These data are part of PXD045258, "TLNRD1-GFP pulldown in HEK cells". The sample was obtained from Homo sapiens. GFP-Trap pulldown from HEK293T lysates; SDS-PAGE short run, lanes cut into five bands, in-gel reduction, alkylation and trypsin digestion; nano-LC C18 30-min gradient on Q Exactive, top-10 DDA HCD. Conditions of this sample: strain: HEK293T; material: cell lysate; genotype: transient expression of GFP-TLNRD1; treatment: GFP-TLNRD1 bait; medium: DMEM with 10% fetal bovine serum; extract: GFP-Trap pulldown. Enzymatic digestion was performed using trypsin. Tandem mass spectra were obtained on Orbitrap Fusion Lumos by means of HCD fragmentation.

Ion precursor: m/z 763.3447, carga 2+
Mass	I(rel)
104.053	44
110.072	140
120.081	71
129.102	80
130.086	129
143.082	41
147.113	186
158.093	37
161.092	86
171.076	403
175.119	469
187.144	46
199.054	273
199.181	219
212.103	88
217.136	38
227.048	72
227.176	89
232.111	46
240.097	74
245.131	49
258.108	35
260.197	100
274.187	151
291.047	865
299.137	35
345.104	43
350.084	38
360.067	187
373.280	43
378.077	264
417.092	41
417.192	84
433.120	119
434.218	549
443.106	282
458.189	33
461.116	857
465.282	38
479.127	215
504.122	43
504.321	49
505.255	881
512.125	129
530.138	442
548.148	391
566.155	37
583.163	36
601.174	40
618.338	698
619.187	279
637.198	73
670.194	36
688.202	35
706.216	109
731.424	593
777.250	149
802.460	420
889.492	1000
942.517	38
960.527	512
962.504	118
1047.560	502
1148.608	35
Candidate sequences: {"C(pyrocam)M(ox)STSASALLAC(cam)VR": "strong, 90%"}
Modifications: cyclised carbamidomethylation on C1, oxidation on M2 and carbamidomethylation on C12; Calculated monoisotopic mass: 1524.6735 Da; Error: +0.9 ppm; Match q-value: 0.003; Organism: Homo sapiens; Neutral mass: 1524.675 Da
Ion assignments: 104.053 imm M; 158.093 y1-NH3; 175.119 y1; 199.181 LL-CO internal; 227.048 b2-CH4SO; 227.176 LL internal; 274.187 y2; 291.047 b2; 350.084 a3; 360.067 b3-H2O; 378.077 b3; 417.192 y3-NH3; 434.218 y3; 461.116 b4-H2O; 479.127 b4; 505.255 y4; 548.148 b5-H2O; 566.155 b5; 618.338 y5; 619.187 b6-H2O; 637.198 b6; 706.216 b7-H2O; 731.424 y6; 777.250 b8-H2O; 802.460 y7; 889.492 y8; 942.517 y9-H2O; 960.527 y9; 1047.560 y10; 1148.608 y11